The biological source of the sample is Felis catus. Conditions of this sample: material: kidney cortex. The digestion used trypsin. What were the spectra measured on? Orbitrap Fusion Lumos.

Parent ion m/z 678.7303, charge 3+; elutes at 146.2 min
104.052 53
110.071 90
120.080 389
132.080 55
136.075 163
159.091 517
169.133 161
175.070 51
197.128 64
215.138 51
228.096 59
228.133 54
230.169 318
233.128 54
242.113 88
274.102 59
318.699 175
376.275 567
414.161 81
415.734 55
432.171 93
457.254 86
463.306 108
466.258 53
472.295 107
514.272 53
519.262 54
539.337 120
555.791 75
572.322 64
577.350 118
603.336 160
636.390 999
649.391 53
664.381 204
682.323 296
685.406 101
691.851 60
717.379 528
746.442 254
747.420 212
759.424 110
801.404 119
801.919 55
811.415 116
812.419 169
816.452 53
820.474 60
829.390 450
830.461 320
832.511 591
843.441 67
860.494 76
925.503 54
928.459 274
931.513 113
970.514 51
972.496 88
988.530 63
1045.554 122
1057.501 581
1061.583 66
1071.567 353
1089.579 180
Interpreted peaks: 376.28 y1 +K(+229.16), 539.34 y2 +Y, 636.39 y3 +P, 318.70 y3++, 832.51 y5 +PV, 472.30 b2 +(+229.16)-EL, 603.34 b3 +M, 717.38 b4 +N, 830.46 b5 +L, 931.51 b6 +T, 988.53 b7 +G, 1089.58 b8 +T, 970.51 b7-H2O, 1071.57 b8-H2O, 1061.58 a8, 169.13 internal PV-CO, 197.13 internal PV, 215.14 internal LT, 228.13 internal NL, 104.05 Imm-M, 136.08 Imm-Y, 230.17 whole tag
Best candidate: (+229.16)-ELMNLTGTIPVPYK(+229.16)
Match probability: 0.99
Other contenders: none found
Chemical formula: C88[13C]8H158N18[15N]2O25S
Theoretical neutral mass: 2033.1637 Da
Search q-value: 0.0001
Precursor neutral mass: 2033.169 Da